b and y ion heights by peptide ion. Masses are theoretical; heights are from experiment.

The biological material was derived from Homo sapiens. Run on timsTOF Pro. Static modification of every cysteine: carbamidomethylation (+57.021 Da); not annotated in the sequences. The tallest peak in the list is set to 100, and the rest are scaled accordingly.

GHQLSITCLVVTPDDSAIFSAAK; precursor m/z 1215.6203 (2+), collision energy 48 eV
323.146	60	b3
376.219	70	y4
436.230	70	b4
523.262	58	b5
523.287	65	y5
636.346	100	b6
636.372	87	y6
737.394	62	b7
794.441	16	y8
1010.509	27	b9
1109.577	51	b10
1121.547	61	y11
1208.646	16	b11
1222.595	31	y12
1420.732	13	y14

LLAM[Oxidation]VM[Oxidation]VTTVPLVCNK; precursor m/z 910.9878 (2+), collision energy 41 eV
298.213	53	b3
421.186	22	y3
445.248	100	b4
520.255	51	y4
544.316	54	b5
691.352	35	b6
730.392	47	y6
790.420	39	b7
891.468	60	b8
992.516	37	b9
1031.555	53	y9
1091.584	23	b10
1130.624	10	y10
1188.637	28	b11

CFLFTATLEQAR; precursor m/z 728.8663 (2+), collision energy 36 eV
308.106	48	b2
374.215	37	y3
421.190	100	b3
503.257	52	y4
568.259	30	b4
616.341	4	y5
669.307	15	b5
717.389	72	y6
740.344	21	b6
788.426	16	y7
889.474	53	y8
1036.542	40	y9
1149.626	33	y10

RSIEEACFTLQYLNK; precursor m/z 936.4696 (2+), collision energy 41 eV
261.156	90	y2
374.240	79	y3
537.303	70	y4
615.310	100	b5
665.362	78	y5
686.347	31	b6
778.446	75	y6
846.377	42	b7
993.446	52	b8
1094.494	64	b9
1186.593	61	y9
1207.578	54	b10
1335.636	16	b11
1386.672	36	y11
1498.699	69	b12

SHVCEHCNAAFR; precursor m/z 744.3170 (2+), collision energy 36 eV
225.098	47	b2
324.167	30	b3
484.197	38	b4
578.305	100	y5
613.240	27	b5
738.335	27	y6
750.299	49	b6
875.394	45	y7
910.329	28	b7
1004.437	52	y8
1095.409	8	b9
1164.467	43	y9
1263.536	37	y10

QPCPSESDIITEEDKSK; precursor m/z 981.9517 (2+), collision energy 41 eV
362.240	100	y3
386.149	41	b3
477.267	47	y4
606.309	33	y5
735.352	31	y6
836.400	64	y7
949.484	47	y8
1014.420	47	b9
1062.568	18	y9
1177.595	28	y10
1228.551	7	b11
1264.627	27	y11
1393.669	17	y12
1577.754	16	y14

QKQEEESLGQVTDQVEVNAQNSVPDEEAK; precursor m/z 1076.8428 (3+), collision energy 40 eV
347.193	22	y3
579.275	8	b10++
591.262	19	y5
651.302	60	y12++
679.333	28	b12++
688.315	100	y6
700.836	45	y13++
736.847	24	b13++
765.358	37	y14++
772.347	41	b6
787.383	38	y7
800.876	36	b14++
850.410	81	b15++
874.415	10	y8
878.921	80	y16++
914.932	43	b16++
936.435	93	y17++
964.466	55	b17++
972.463	41	b8
986.958	36	y18++
988.458	48	y9
1021.487	36	b18++
1036.493	44	y19++
1057.006	44	b19++
1100.522	39	y20++
1116.517	37	y10
1121.035	21	b20++
1129.033	39	y21++
1157.543	41	b10
1178.057	25	b21++
1187.554	18	y11
1256.612	26	b11
1271.107	31	b23++
1301.597	23	y12
1357.659	41	b12
1422.655	21	y26++

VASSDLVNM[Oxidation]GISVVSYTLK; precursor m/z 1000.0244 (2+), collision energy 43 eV
361.245	52	y3
460.204	27	b5
524.308	44	y4
573.288	74	b6
611.340	81	y5
672.356	100	b7
710.408	77	y6
786.399	36	b8
809.477	14	y7
896.509	24	y8
933.435	19	b9
1009.593	19	y9
1066.614	14	y10
1103.540	20	b11
1213.650	25	y11
1327.693	24	y12
1426.761	7	y13

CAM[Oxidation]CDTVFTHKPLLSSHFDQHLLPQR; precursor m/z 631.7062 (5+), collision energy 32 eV
303.178	33	y2
379.110	25	b3
382.232	40	y6++
400.230	100	y3
446.262	18	y7++
513.314	70	y4
539.141	27	b4
577.309	37	y9++
626.398	38	y5
645.839	36	y10++
654.168	27	b5
732.871	33	y12++
755.216	21	b6
763.457	22	y6
789.413	5	y13++
845.955	26	y14++
854.284	12	b7
891.516	25	y7
894.481	31	y15++
958.529	19	y16++
1006.543	10	y8
1153.611	21	y9
1200.650	26	y20++
1388.703	18	y23++

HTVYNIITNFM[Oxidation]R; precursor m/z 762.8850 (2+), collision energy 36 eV
239.114	100	b2
338.182	45	b3
469.223	38	y3
615.289	29	b5
684.313	71	y5
728.373	70	b6
797.397	29	y6
1286.656	46	y10

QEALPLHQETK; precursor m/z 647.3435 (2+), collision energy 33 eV
258.108	43	b2
329.146	97	b3
505.262	100	y4
642.321	85	y5
755.405	33	y6
789.425	67	b7
852.457	82	y7
965.541	35	y8
1036.579	45	y9

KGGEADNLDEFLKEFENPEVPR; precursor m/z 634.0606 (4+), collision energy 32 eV
272.172	41	y2
279.630	31	b6++
299.171	28	y5++
356.193	19	y6++
371.240	31	y3
372.188	13	b4
393.193	8	b8++
443.225	21	b5
450.707	32	b9++
494.248	22	y8++
500.283	36	y4
515.228	13	b10++
558.252	22	b6
588.762	21	b11++
597.336	100	y5
622.817	24	y10++
672.295	73	b7
679.359	24	y11++
711.378	19	y6
752.893	14	y12++
773.873	6	b14++
785.379	10	b8
817.415	4	y13++
840.421	21	y7
847.407	19	b15++
874.928	30	y14++
900.406	18	b9
911.928	27	b16++
968.950	14	b17++
987.489	18	y8
988.492	3	y16++
1029.448	14	b10
1116.532	6	y9
1176.517	13	b11
1244.627	8	y10
1289.601	3	b12

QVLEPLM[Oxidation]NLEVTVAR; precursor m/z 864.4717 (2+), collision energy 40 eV
228.134	66	b2
246.156	52	y2
341.218	100	b3
446.272	78	y4
470.261	90	b4
545.341	27	y5
674.383	40	y6
680.398	25	b6
787.467	32	y7
827.433	63	b7
901.510	69	y8
941.476	35	b8
1048.546	31	y9
1161.630	19	y10
1258.682	53	y11
1383.719	32	b12
1387.725	9	y12
1500.809	23	y13

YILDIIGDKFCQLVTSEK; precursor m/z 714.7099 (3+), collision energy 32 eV
276.155	45	y2
277.155	48	b2
363.187	39	y3
390.239	25	b3
464.235	41	y4
505.266	55	b4
563.304	46	y5
618.350	25	b5
620.324	38	y10++
676.388	25	y6
706.348	82	y12++
731.434	16	b6
762.890	68	y13++
819.432	39	y14++
876.945	38	y15++
933.487	54	y16++
933.987	100	b16++
964.477	14	y8
990.030	26	y17++
998.508	10	b17++
1111.545	14	y9
1411.689	13	y12